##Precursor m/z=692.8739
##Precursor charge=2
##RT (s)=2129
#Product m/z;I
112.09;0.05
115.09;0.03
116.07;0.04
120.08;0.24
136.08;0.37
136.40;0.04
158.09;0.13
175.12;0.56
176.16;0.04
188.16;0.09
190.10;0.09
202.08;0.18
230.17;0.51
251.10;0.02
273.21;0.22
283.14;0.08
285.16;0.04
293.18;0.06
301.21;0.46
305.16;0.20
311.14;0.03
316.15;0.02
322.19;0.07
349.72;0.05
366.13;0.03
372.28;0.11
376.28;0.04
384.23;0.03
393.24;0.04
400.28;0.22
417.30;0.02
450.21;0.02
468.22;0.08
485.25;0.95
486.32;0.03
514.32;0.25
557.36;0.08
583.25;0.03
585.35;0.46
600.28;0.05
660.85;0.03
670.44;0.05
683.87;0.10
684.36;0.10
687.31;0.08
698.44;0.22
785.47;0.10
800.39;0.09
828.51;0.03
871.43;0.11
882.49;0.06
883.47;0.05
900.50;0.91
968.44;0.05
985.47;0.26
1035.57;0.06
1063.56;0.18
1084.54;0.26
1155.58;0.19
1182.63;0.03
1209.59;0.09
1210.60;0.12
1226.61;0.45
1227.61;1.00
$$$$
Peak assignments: {"175.12": "y1 +R", "322.19": "y2 +F", "485.25": "y3 +Y", "600.28": "y4 +D", "687.31": "y5 +S", "800.39": "y6 +L", "871.43": "y7 +A", "985.47": "y8 +N", "1084.54": "y9 +V", "301.21": "b1 +[TMT6plex]-A", "400.28": "b2 +V", "514.32": "b3 +N", "585.35": "b4 +A", "698.44": "b5 +L", "785.47": "b6 +S", "900.50": "b7 +D", "1063.56": "b8 +Y", "158.09": "y1-17", "305.16": "y2-17", "468.22": "y3-17", "583.25": "y4-17", "968.44": "y8-17", "882.49": "b7-18", "883.47": "b7-17", "273.21": "a1", "372.28": "a2", "486.32": "a3", "557.36": "a4", "670.44": "a5", "1035.57": "a8", "683.87": "precursor-18^2+", "684.36": "precursor-17^2+", "283.14": "int(YF-28)", "285.16": "int(VNA)", "311.14": "int(YF)", "316.15": "int(LSD)", "366.13": "int(SDY)", "112.09": "R-17 immonium", "120.08": "F immonium", "136.08": "Y immonium", "230.17": "cleaved tag"}
Potential peptides:
#1 [TMT6plex]-AVNALSDYFR: confident
PTMs: a TMT 6/10/11-plex tag on the N-terminus; Elemental formula: C60[13C]4H98N15[15N]O18; Error: -1.2 ppm; Neutral mass: 1383.733 Da; Order not fixed by the main ion series: none

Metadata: This one is from Chryseobacterium sp. P567. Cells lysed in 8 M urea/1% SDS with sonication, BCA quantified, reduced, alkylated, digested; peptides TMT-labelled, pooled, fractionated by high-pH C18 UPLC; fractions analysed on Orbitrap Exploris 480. Protein cleavage by trypsin. Tandem mass spectra were obtained on Orbitrap Exploris 480 by means of HCD fragmentation.